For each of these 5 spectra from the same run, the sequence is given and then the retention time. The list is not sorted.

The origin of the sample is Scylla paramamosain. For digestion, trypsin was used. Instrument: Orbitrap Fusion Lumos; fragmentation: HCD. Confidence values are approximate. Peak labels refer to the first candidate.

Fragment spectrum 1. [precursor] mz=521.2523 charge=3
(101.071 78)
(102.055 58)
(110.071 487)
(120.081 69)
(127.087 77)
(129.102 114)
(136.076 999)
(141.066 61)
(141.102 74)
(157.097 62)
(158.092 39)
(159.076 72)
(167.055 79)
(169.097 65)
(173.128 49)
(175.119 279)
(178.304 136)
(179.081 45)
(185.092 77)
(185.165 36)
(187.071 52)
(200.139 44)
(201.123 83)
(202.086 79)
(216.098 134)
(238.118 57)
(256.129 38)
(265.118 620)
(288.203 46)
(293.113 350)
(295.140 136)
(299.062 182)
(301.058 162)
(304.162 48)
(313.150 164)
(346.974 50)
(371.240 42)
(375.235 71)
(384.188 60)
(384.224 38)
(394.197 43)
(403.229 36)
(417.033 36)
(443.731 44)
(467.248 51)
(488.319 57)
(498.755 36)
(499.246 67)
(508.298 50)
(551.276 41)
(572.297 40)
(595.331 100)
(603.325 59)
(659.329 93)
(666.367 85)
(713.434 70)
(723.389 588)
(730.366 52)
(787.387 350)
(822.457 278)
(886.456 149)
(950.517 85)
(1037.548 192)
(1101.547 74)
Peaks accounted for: y1 175.12 | y2 288.20 | y4 572.30 | y5 659.33 | y6 730.37 | y7 787.39 | y7 2+ 394.20 | y8 886.46 | y8 2+ 443.73 | y10 1101.55 | y10 2+ 551.28 | b2 293.11 | y1-NH3 158.09 | y3-CH4SO 371.24 | y4-CH4SO 508.30 | y5-CH4SO 595.33 | y6-CH4SO 666.37 | y7-CH4SO 723.39 | y8-CH4SO 822.46 | y9-CH4SO 950.52 | y9-H2O 2+ 498.76 | y9-NH3 2+ 499.25 | y10-CH4SO 1037.55 | a2 265.12 | internal-VG-CO 129.10 | internal-AS-H2O 141.07 | internal-AP-CO 141.10 | internal-VG 157.10 | internal-AS 159.08 | internal-AP 169.10 | internal-PS 185.09 | internal-SQ 216.10 | internal-APS-H2O 238.12 | internal-APS 256.13 | internal-PSQ-H2O 295.14 | internal-PSQ 313.15 | internal-APSQ 384.19 | immonium Q 101.07 | immonium E 102.06 | immonium H 110.07 | immonium Y 136.08
Peptide: YEAPSQVGASHM[+15.9949]LR, 0.99
RT: 15.4 min

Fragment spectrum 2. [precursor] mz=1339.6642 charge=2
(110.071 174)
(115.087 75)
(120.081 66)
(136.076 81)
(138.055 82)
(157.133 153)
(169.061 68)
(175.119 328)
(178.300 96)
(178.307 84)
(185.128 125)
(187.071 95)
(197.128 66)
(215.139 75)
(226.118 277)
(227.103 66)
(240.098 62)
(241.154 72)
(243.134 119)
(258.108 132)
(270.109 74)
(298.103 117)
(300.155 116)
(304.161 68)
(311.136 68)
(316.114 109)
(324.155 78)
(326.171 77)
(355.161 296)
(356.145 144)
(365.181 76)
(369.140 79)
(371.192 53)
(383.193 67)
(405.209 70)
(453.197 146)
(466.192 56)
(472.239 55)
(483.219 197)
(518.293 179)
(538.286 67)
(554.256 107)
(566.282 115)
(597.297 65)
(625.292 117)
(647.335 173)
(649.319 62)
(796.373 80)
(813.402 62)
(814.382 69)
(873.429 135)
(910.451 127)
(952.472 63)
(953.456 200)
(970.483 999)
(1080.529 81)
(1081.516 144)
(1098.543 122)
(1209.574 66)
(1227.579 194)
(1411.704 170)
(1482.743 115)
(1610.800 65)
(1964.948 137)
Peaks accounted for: y1 175.12 | y2 304.16 | y3 405.21 | y4 518.29 | y5 647.34 | y7 873.43 | y8 970.48 | y9 1098.54 | y10 1227.58 | y12 1411.70 | y13 1482.74 | y14 1610.80 | y17 1964.95 | b2 185.13 | b4 371.19 | y8-H2O 952.47 | y8-NH3 953.46 | y9-H2O 1080.53 | y9-NH3 1081.52 | y10-H2O 1209.57 | a2 157.13 | internal-EG-H2O 169.06 | internal-EG 187.07 | internal-LT-H2O 197.13 | internal-LT 215.14 | internal-PQ 226.12 | internal-PE 227.10 | internal-QE-H2O 240.10 | internal-LE 243.13 | internal-QE 258.11 | internal-EGE-H2O 298.10 | internal-LEG 300.16 | internal-EGE 316.11 | internal-PPE 324.16 | internal-PQE 355.16 | internal-PEE 356.15 | internal-PPEE 453.20 | internal-PQEQ 483.22 | internal-PQEQA 554.26 | internal-PPEEL 566.28 | internal-PQEQAA 625.29
Peptide: ALEGELTPQEQAAIEQPPEELTER, 0.99
RT: 47.0 min

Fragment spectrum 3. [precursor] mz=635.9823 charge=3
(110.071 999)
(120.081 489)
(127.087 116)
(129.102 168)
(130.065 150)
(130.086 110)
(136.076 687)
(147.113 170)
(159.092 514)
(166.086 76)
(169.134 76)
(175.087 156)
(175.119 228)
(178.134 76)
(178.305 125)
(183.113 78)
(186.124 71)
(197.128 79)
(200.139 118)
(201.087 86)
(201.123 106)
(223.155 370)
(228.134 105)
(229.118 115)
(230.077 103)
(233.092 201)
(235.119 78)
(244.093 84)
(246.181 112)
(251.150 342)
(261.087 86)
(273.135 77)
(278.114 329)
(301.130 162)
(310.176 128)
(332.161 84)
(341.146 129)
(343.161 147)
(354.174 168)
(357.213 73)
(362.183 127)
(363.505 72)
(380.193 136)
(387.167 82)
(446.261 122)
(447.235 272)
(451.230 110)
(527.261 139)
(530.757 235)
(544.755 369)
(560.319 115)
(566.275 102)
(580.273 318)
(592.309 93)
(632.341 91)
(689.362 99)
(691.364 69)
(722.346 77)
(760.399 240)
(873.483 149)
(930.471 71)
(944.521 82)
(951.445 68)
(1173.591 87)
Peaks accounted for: y1 147.11 | y2 310.18 | y3 447.24 | y4 560.32 | y5 689.36 | y6 760.40 | y7 873.48 | y8 944.52 | y10 1173.59 | b2 278.11 | y1-H2O 129.10 | y1-NH3 130.09 | b2-NH3 261.09 | internal-NVE 343.16 | internal-EIH-H2O 362.18 | internal-EIH 380.19 | internal-AEIH 451.23 | immonium H 110.07 | immonium Y 136.08
Peptide: YNVENINDALAEIHYK, 0.99
RT: 44.9 min

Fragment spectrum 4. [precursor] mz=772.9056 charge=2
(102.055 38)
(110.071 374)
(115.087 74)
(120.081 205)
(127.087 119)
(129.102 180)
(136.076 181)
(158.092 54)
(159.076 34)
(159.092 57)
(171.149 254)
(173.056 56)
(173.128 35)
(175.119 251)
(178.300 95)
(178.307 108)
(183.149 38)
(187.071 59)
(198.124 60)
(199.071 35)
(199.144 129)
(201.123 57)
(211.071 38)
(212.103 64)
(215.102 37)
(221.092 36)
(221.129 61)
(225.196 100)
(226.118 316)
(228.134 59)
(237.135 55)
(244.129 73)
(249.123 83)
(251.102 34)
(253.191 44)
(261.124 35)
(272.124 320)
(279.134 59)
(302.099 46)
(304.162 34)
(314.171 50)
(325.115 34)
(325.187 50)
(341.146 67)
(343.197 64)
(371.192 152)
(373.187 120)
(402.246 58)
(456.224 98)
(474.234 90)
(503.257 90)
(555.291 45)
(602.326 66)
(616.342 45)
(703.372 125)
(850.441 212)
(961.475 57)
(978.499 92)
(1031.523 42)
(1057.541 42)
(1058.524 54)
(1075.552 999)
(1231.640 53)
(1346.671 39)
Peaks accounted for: y1 175.12 | y2 304.16 | y4 503.26 | y5 602.33 | y6 703.37 | y7 850.44 | y8 978.50 | y9 1075.55 | y11 1231.64 | y12 1346.67 | b2 199.14 | b3 314.17 | b4 371.19 | y1-NH3 158.09 | y8-NH3 961.48 | y9-H2O 1057.54 | y9-NH3 1058.52 | a2 171.15 | a4 343.20 | internal-DG 173.06 | internal-TV-CO 173.13 | internal-PQ-CO 198.12 | internal-TV 201.12 | internal-VD 215.10 | internal-FT-CO 221.13 | internal-PQ 226.12 | internal-FT 249.12 | internal-VDG 272.12 | internal-VPQ 325.19 | internal-PQF 373.19 | internal-PQFT 474.23 | immonium E 102.06 | immonium F 120.08
Peptide: VVDGVPQFTVAQER, 0.99
RT: 35.9 min

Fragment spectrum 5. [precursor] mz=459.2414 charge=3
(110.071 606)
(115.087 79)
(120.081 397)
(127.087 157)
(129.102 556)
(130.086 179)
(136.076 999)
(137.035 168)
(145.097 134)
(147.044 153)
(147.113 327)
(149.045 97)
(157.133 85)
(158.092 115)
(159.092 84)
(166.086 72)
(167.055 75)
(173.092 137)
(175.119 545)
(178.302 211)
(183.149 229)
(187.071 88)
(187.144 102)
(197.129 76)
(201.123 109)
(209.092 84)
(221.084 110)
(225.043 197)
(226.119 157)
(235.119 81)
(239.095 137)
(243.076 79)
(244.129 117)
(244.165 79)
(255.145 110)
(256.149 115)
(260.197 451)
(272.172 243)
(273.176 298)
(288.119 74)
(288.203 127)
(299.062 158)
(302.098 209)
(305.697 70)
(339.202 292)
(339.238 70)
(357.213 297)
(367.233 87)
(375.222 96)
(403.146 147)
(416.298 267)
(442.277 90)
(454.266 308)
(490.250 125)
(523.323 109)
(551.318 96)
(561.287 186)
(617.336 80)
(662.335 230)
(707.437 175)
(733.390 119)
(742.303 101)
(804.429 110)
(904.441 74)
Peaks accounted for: y1 147.11 | y2 260.20 | y3 375.22 | y4 490.25 | y5 561.29 | y6 662.34 | b2 244.13 | b3 357.21 | b4 454.27 | b5 551.32 | y1-H2O 129.10 | y1-NH3 130.09 | y8-H2O 904.44 | b2-H2O 226.12 | b3-H2O 339.20 | a5 523.32 | internal-TAD 288.12 | internal-ADD 302.10 | internal-KLP 339.24 | internal-TADD 403.15 | immonium Y 136.08
Peptide: DKLPPYTADDLK, 0.99
RT: 23.9 min